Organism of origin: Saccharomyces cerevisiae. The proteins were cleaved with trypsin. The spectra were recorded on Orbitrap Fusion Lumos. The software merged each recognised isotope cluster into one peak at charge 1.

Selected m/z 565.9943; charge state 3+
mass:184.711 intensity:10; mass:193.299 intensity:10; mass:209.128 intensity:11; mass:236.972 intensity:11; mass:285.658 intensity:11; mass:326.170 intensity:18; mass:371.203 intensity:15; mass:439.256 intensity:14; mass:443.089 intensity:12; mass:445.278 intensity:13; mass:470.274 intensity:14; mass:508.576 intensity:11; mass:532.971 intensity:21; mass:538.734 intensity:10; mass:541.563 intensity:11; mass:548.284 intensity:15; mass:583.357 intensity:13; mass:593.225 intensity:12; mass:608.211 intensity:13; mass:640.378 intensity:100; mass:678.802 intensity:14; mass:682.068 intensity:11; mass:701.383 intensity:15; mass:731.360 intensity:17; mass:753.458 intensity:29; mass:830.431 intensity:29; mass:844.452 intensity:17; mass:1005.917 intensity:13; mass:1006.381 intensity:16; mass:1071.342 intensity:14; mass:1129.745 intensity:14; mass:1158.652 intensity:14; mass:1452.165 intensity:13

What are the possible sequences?
* VPDIIYELIGIVSHK (confidence 0.99)

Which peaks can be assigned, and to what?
{"326.170": "int. PDI", "371.203": "y3", "439.256": "int. PDII", "470.274": "y4", "532.971": "y14^3", "583.357": "y5", "640.378": "y6", "701.383": "b6", "731.360": "int. PDIIYE", "753.458": "y7", "830.431": "b7", "1158.652": "y10"}